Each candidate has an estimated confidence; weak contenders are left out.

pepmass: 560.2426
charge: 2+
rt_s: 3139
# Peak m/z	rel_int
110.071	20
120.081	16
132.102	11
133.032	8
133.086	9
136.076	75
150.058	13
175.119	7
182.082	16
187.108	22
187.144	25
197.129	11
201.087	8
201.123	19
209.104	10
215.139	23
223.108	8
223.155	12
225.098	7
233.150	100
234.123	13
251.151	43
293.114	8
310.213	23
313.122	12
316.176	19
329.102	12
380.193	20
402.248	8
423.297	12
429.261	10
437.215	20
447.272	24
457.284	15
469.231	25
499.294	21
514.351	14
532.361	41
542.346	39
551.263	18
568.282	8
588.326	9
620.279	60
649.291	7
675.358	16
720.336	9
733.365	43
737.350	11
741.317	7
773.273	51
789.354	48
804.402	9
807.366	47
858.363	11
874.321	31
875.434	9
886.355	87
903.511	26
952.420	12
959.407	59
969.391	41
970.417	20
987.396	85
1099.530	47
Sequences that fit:
1) AHIDPDASYM 99%
Modifications: none
Matched intensity: 19%
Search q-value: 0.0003
Species: Homo sapiens
Peak annotations:
  150.058 y1 +M
  313.122 y2 +Y
  209.104 b2 +AH
  437.215 b4 +ID
  649.291 b6 +PD
  720.336 b7 +A
  807.366 b8 +S
  970.417 b9 +Y
  789.354 b8-H2O
  952.420 b9-H2O
  110.071 imm. H
  136.076 imm. Y

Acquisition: The sample under study is from Homo sapiens. Protease digestion: not performed. MS/MS acquired on Orbitrap Ascend.